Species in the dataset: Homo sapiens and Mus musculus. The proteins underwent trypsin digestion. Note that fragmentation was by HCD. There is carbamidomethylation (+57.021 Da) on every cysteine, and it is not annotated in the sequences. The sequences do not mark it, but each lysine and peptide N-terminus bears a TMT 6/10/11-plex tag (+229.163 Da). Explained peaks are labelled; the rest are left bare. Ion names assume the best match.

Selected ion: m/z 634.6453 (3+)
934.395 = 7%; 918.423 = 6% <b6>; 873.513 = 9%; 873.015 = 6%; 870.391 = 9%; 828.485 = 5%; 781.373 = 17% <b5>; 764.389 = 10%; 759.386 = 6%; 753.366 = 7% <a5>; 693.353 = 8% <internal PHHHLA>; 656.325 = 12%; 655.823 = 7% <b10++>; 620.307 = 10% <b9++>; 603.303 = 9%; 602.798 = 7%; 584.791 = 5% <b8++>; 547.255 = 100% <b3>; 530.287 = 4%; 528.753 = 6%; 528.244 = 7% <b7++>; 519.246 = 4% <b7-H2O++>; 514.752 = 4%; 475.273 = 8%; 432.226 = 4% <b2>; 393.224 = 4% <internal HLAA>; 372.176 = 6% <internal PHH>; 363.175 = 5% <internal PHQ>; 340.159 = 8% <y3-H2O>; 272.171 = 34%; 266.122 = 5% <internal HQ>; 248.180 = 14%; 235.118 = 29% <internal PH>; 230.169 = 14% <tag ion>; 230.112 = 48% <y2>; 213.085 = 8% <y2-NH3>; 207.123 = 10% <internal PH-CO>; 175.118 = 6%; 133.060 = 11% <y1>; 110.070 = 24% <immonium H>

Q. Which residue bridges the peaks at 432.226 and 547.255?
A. The gap amounts to 115.029; the matching residue is aspartate (D) at residue mass 115.027.

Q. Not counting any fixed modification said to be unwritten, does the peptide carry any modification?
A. The answer is no.

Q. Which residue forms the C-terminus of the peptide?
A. Residue: asparagine (N).

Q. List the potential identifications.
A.
* DSDPHHHLAAPHQPN	0.99

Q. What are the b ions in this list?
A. b2, b3, b5, b6, b7, b8, b9 and b10.

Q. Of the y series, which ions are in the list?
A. y1 and y2.

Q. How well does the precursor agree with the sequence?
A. Theoretical m/z 634.6450; mass error +0.5 ppm.

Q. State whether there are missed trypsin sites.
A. None.